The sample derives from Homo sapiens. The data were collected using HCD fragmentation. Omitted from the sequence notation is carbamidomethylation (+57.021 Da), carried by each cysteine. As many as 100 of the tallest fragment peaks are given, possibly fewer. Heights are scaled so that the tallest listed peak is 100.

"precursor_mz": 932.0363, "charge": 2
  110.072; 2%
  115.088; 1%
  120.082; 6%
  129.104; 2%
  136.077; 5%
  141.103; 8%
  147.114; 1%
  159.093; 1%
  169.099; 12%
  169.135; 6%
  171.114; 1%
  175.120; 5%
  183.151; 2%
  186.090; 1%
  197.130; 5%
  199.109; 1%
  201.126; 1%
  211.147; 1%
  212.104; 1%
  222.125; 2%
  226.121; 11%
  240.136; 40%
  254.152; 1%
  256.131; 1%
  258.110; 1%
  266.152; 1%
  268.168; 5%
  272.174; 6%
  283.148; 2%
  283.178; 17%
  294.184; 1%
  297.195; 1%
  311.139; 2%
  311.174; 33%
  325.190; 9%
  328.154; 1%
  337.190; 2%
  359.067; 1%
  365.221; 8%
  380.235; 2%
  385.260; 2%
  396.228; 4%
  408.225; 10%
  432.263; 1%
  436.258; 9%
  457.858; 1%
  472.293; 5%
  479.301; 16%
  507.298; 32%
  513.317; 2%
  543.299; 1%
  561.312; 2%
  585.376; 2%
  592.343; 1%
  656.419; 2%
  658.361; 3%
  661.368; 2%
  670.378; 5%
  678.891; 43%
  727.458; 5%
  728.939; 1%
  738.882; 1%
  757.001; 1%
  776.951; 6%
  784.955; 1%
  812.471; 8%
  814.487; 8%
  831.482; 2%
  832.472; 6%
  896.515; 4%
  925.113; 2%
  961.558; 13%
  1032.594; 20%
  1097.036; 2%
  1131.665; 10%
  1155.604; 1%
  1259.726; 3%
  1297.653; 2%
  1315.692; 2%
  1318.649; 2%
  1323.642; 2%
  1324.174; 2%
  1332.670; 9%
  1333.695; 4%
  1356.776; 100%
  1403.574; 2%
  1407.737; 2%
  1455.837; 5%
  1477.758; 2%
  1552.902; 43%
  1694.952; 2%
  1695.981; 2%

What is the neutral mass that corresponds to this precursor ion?
Using (m/z − 1.00728) × 2, the mass is 1862.058 Da.

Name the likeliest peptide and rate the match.
APAAPVPQVAFSAALSLPR (confidence 99%)

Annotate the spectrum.
immonium F = 120.082, a(2)+ = 141.103, b(2)+ = 169.099, internal-PV-CO = 169.135, internal-VA = 171.114, y(1)+ = 175.120, internal-LP-CO = 183.151, internal-PV = 197.130, internal-LS = 201.126, internal-LP = 211.147, b(3)-H2O+ = 222.125, internal-PQ = 226.121, b(3)+ = 240.136, internal-APV = 268.168, y(2)+ = 272.174, a(4)+ = 283.178, internal-PVP = 294.184, b(4)+ = 311.174, internal-VPQ = 325.190, internal-PAAP = 337.190, internal-APVP = 365.221, a(5)+ = 380.235, y(3)+ = 385.260, internal-PQVA = 396.228, b(5)+ = 408.225, internal-PAAPV = 436.258, y(4)+ = 472.293, a(6)+ = 479.301, b(6)+ = 507.298, internal-PQVAF = 543.299, y(5)+ = 585.376, y(6)+ = 656.419, y(13)-NH3++ = 670.378, y(13)++ = 678.891, y(7)+ = 727.458, y(15)++ = 776.951, y(16)++ = 812.471, y(8)+ = 814.487, b(9)+ = 831.482, y(18)++ = 896.515, y(9)+ = 961.558, y(10)+ = 1032.594, y(11)+ = 1131.665, y(12)+ = 1259.726, y(13)+ = 1356.776, y(14)+ = 1455.837, y(15)+ = 1552.902

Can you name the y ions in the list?
y1, y2, y3, y4, y5, y6, y7, y8, y9, y10, y11, y12, y13, y14, y15, y16 and y18.

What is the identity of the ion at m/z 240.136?
At m/z 240.136 the ion is b(3)+, which denotes the first 3 residues (APA), charge 1+.

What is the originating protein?
EMILIN-1 (EMILIN1, Q9Y6C2), residues 863 to 881.

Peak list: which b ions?
b2, b3, b4, b5, b6 and b9.